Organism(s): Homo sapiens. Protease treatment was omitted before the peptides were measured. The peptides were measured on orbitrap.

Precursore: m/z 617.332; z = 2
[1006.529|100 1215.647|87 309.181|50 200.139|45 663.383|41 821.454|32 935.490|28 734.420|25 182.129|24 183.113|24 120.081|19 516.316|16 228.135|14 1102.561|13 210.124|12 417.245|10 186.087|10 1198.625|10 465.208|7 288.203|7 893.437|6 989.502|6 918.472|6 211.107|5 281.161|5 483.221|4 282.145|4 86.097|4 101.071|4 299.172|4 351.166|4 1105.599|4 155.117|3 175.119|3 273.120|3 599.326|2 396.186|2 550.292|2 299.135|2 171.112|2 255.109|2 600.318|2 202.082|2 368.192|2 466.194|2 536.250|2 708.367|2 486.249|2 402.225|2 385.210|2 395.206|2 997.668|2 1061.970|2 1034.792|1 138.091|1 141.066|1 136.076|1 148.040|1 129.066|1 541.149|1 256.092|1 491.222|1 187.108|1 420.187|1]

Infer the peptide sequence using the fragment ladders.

Precursor: m/z 617.332; charge: 2+; neutral mass: 1232.649 Da.

y-ion series, C-terminus onward, starting at 19.018 (water plus a proton):
y2 288.203: +269.185 = a gap, perhaps L/I + R
y3 417.245: +129.042 = E
y4 516.316: +99.071 = V
y5 663.383: +147.067 = F
y6 734.420: +71.037 = A
y7 821.454: +87.034 = S
y8 935.490: +114.036 = N
y9 1006.529: +71.039 = A
y10 1105.599: +99.070 = V
Step from the final y ion to the whole peptide (MH+): 128.06 = Q

b ions in order from the N-terminus, measured from a proton (1.007):
b2 228.135: +227.128 = a gap, perhaps A + R, or L/I + N, or Q + V
b3 299.172: +71.037 = A
b? 1102.561: +803.389 = an unread stretch
Subtract the last b ion from the whole peptide (MH+, less water): 113.09 = L/I

The complement of y 288.203 lies 156.10 from b 1102.561: R

Calculated mass 1232.651 Da; matched peptide QVANSAFVERL. The masses do not tell L from I, so that choice is not read from the ladders.

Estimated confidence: 99%
Peak annotations: y2 (288.203); y3 (417.245); y4 (516.316); y5 (663.383); y6 (734.420); y7 (821.454); y8 (935.490); y9 (1006.529); y10 (1105.599); b2 (228.135); b3 (299.172); b10 (1102.561); y7-H2O 2+ (402.225); y8-NH3 (918.472); y9-NH3 (989.502); b2-H2O (210.124); b2-NH3 (211.107); b3-H2O (281.161); b3-NH3 (282.145); b4-H2O (395.206); b4-NH3 (396.186); b5-NH3 (483.221); a1 (101.071); a2 (200.139); internal-VA (171.112); internal-AN (186.087); internal-NS (202.082); internal-ANS-H2O (255.109); internal-ANS (273.120); internal-NSAF (420.187); Imm-L/I (86.097); Imm-F (120.081)